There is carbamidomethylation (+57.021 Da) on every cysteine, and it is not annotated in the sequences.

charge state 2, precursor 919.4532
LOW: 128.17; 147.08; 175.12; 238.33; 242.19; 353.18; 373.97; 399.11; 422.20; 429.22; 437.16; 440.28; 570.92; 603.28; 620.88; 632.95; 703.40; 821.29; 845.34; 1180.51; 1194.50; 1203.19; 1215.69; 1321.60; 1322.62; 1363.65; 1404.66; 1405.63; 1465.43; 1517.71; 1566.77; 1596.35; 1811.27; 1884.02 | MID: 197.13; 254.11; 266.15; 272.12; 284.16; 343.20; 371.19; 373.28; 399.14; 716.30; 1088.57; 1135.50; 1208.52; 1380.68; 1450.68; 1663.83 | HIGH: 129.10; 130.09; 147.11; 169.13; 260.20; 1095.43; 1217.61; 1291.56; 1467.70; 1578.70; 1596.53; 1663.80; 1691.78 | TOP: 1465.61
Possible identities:
  SSPVSYEGGRDTNDIIK (confidence 0.99)
Modifications: none
Calculated mass: 1836.8854 Da
Explained intensity: 74%
Cleavages seen: 10 of 16
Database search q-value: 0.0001
Residues the ladder does not order: G8-D11, T12-D14
Labelled peaks: b14 = 1465.61, b15 = 1578.70, y13 = 1467.70, y1 = 147.11, b16 = 1691.78, PV-CO internal = 169.13, y2 = 260.20, y1-H2O = 129.10, y11 = 1217.61, a16 = 1663.80, y1-NH3 = 130.09, y15 = 1663.83, b3-H2O = 254.11, y10 = 1088.57, SPV internal = 284.16, PV internal = 197.13, y12 = 1380.68, y3 = 373.28, b4 = 371.19, y13-NH3 = 1450.68, b11 = 1135.50, SPV-H2O internal = 266.15, b3 = 272.12, a4 = 343.20, a2 = 147.08, y14 = 1566.77, y6 = 703.40, y12-NH3 = 1363.65, y2-H2O = 242.19, b6-H2O = 603.28, b4-H2O = 353.18

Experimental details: Source organism: Schistosoma mansoni. Conditions of this sample: material: esophageal fragment; time: adult, 45 days after mouse infection. The protein sample was treated with trypsin for digestion.